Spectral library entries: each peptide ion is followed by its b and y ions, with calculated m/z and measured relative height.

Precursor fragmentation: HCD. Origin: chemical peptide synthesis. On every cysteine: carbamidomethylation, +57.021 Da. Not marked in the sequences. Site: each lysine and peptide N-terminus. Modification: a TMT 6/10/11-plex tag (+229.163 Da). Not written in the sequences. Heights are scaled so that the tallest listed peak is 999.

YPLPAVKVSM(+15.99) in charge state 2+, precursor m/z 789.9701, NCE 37
x: 166.053, ab: 10, label: y1
x: 253.085, ab: 10, label: y2
x: 393.234, ab: 999, label: b1
x: 488.789, ab: 50, label: y7^2
x: 490.286, ab: 130, label: b2
x: 603.370, ab: 260, label: b3
x: 614.397, ab: 210, label: b7^2
x: 663.931, ab: 110, label: b8^2
x: 707.447, ab: 70, label: b9^2
x: 709.412, ab: 30, label: y4
x: 771.460, ab: 60, label: b5
x: 808.480, ab: 10, label: y5
x: 870.529, ab: 60, label: b6
x: 976.570, ab: 70, label: y7
x: 1186.707, ab: 70, label: y9

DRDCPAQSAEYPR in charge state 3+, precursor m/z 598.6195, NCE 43
x: 175.119, ab: 729, label: y1
x: 251.153, ab: 190, label: b2^2
x: 272.172, ab: 519, label: y2
x: 308.666, ab: 999, label: b3^2
x: 345.197, ab: 190, label: b1
x: 388.682, ab: 260, label: b4^2
x: 435.235, ab: 699, label: y3
x: 437.208, ab: 230, label: b5^2
x: 472.727, ab: 320, label: b6^2
x: 509.751, ab: 20, label: y9^2
x: 536.756, ab: 559, label: b7^2
x: 564.278, ab: 220, label: y4
x: 580.272, ab: 649, label: b8^2
x: 589.767, ab: 20, label: y10^2
x: 615.790, ab: 430, label: b9^2
x: 616.325, ab: 470, label: b3
x: 635.315, ab: 300, label: y5
x: 680.312, ab: 529, label: b10^2
x: 722.347, ab: 619, label: y6
x: 725.331, ab: 100, label: y12^2
x: 761.843, ab: 40, label: b11^2
x: 776.356, ab: 30, label: b4
x: 810.370, ab: 40, label: b12^2
x: 850.405, ab: 230, label: y7
x: 873.409, ab: 20, label: b5
x: 921.442, ab: 140, label: y8
x: 944.446, ab: 80, label: b6
x: 1018.495, ab: 180, label: y9
x: 1072.504, ab: 30, label: b7
x: 1178.526, ab: 80, label: y10
x: 1230.573, ab: 20, label: b9
x: 1293.553, ab: 20, label: y11
x: 1359.616, ab: 30, label: b10

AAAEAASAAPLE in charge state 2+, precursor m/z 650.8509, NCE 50
x: 148.060, ab: 110, label: y1
x: 261.145, ab: 250, label: y2
x: 301.207, ab: 340, label: b1
x: 358.197, ab: 90, label: y3
x: 372.244, ab: 440, label: b2
x: 443.282, ab: 450, label: b3
x: 572.324, ab: 999, label: b4
x: 643.361, ab: 619, label: b5
x: 714.398, ab: 260, label: b6
x: 801.430, ab: 110, label: b7
x: 872.468, ab: 10, label: b8

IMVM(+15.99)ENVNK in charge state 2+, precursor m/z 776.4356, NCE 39
x: 343.254, ab: 999, label: b1
x: 376.276, ab: 410, label: y1
x: 474.295, ab: 939, label: b2
x: 490.319, ab: 490, label: y2
x: 573.363, ab: 470, label: b3
x: 589.387, ab: 160, label: y3
x: 703.430, ab: 220, label: y4
x: 720.399, ab: 30, label: b4
x: 832.473, ab: 160, label: y5
x: 849.441, ab: 20, label: b5
x: 963.484, ab: 20, label: b6
x: 979.508, ab: 20, label: y6
x: 1062.552, ab: 10, label: b7
x: 1078.576, ab: 10, label: y7
x: 1209.617, ab: 10, label: y8

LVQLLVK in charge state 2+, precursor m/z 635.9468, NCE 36
x: 343.254, ab: 999, label: b1
x: 376.276, ab: 839, label: y1
x: 442.323, ab: 649, label: b2
x: 475.344, ab: 559, label: y2
x: 570.381, ab: 669, label: b3
x: 588.428, ab: 609, label: y3
x: 683.465, ab: 609, label: b4
x: 701.512, ab: 440, label: y4
x: 796.549, ab: 569, label: b5
x: 829.571, ab: 490, label: y5
x: 895.618, ab: 330, label: b6
x: 928.639, ab: 529, label: y6

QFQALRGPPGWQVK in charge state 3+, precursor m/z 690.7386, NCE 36
x: 358.229, ab: 454, label: b1
x: 376.276, ab: 999, label: y1
x: 475.344, ab: 363, label: y2
x: 487.293, ab: 454, label: b6^2
x: 505.297, ab: 182, label: b2
x: 515.803, ab: 182, label: b7^2
x: 520.808, ab: 363, label: y7^2
x: 603.403, ab: 363, label: y3
x: 627.369, ab: 182, label: y9^2
x: 633.356, ab: 272, label: b3
x: 641.367, ab: 91, label: b10^2
x: 683.911, ab: 91, label: y10^2
x: 704.393, ab: 363, label: b4
x: 719.430, ab: 182, label: y11^2
x: 734.407, ab: 91, label: b11^2
x: 783.459, ab: 272, label: y12^2
x: 789.482, ab: 182, label: y4
x: 798.436, ab: 363, label: b12^2
x: 817.477, ab: 272, label: b5
x: 846.503, ab: 182, label: y5
x: 847.970, ab: 182, label: b13^2
x: 856.994, ab: 636, label: y13^2
x: 943.556, ab: 545, label: y6
x: 973.578, ab: 91, label: b6
x: 1040.609, ab: 182, label: y7
x: 1097.630, ab: 363, label: y8
x: 1224.705, ab: 454, label: b9

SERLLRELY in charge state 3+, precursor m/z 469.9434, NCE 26
x: 182.081, ab: 799, label: y1
x: 295.165, ab: 57, label: y2
x: 301.677, ab: 656, label: b3^2
x: 317.202, ab: 86, label: b1
x: 358.219, ab: 57, label: b4^2
x: 414.761, ab: 143, label: b5^2
x: 446.245, ab: 542, label: b2
x: 481.793, ab: 999, label: y7^2
x: 492.811, ab: 114, label: b6^2
x: 546.314, ab: 57, label: y8^2
x: 557.333, ab: 86, label: b7^2
x: 580.309, ab: 114, label: y4
x: 693.393, ab: 314, label: y5
x: 806.477, ab: 485, label: y6

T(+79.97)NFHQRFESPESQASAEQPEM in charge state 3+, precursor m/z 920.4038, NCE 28
x: 279.101, ab: 70, label: y2
x: 376.154, ab: 999, label: y3
x: 411.184, ab: 60, label: b1
x: 469.210, ab: 20, label: b5^2
x: 504.212, ab: 60, label: y4
x: 547.261, ab: 30, label: b6^2
x: 672.296, ab: 30, label: b3
x: 685.316, ab: 70, label: b8^2
x: 728.832, ab: 50, label: b9^2
x: 841.880, ab: 120, label: b11^2
x: 949.425, ab: 120, label: b13^2
x: 984.944, ab: 180, label: b14^2
x: 1028.460, ab: 60, label: b15^2
x: 1063.978, ab: 80, label: b16^2
x: 1128.500, ab: 310, label: b17^2
x: 1192.529, ab: 519, label: b18^2

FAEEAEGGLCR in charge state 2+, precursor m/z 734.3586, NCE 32
x: 175.119, ab: 589, label: y1
x: 335.150, ab: 80, label: y2
x: 377.239, ab: 679, label: b1
x: 448.276, ab: 370, label: b2
x: 505.255, ab: 70, label: y4
x: 546.243, ab: 20, label: y10^2
x: 562.277, ab: 999, label: y5
x: 577.318, ab: 470, label: b3
x: 691.319, ab: 120, label: y6
x: 706.361, ab: 679, label: b4
x: 762.356, ab: 569, label: y7
x: 777.398, ab: 430, label: b5
x: 891.399, ab: 440, label: y8
x: 906.441, ab: 649, label: b6
x: 963.462, ab: 180, label: b7
x: 1020.484, ab: 909, label: b8
x: 1091.479, ab: 789, label: y10
x: 1133.568, ab: 380, label: b9
x: 1293.598, ab: 220, label: b10

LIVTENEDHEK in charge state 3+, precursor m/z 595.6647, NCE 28
x: 321.692, ab: 999, label: y3^2
x: 343.254, ab: 143, label: b1
x: 376.276, ab: 571, label: y1
x: 379.206, ab: 571, label: y4^2
x: 456.338, ab: 143, label: b2
x: 500.749, ab: 428, label: y6^2
x: 505.318, ab: 714, label: y2
x: 555.407, ab: 285, label: b3
x: 640.838, ab: 428, label: b9^2
x: 642.377, ab: 428, label: y3
x: 656.454, ab: 143, label: b4
x: 705.359, ab: 285, label: b10^2
x: 721.870, ab: 285, label: y10^2
x: 757.404, ab: 143, label: y4
x: 785.497, ab: 285, label: b5
x: 1028.583, ab: 143, label: b7
x: 1143.609, ab: 428, label: b8

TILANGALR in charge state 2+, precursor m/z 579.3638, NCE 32
x: 175.119, ab: 999, label: y1
x: 331.218, ab: 450, label: b1
x: 416.262, ab: 120, label: y4
x: 444.302, ab: 380, label: b2
x: 530.305, ab: 110, label: y5
x: 601.342, ab: 360, label: y6
x: 628.423, ab: 320, label: b4
x: 714.426, ab: 549, label: y7
x: 742.466, ab: 150, label: b5
x: 799.488, ab: 350, label: b6
x: 827.510, ab: 539, label: y8
x: 870.525, ab: 849, label: b7
x: 983.609, ab: 609, label: b8

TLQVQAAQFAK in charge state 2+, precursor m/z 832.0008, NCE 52
x: 331.218, ab: 999, label: b1
x: 376.276, ab: 180, label: y1
x: 444.302, ab: 490, label: b2
x: 447.313, ab: 100, label: y2
x: 572.361, ab: 529, label: b3
x: 594.381, ab: 40, label: y3
x: 671.429, ab: 110, label: b4
x: 799.488, ab: 80, label: b5
x: 870.525, ab: 20, label: b6
x: 941.562, ab: 10, label: b7

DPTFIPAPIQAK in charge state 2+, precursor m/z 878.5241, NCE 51
x: 345.197, ab: 999, label: b1
x: 376.276, ab: 140, label: y1
x: 442.250, ab: 130, label: b2
x: 447.313, ab: 100, label: y2
x: 543.298, ab: 210, label: b3
x: 575.371, ab: 50, label: y3
x: 688.456, ab: 10, label: y4
x: 690.366, ab: 90, label: b4
x: 785.508, ab: 20, label: y5
x: 803.450, ab: 20, label: b5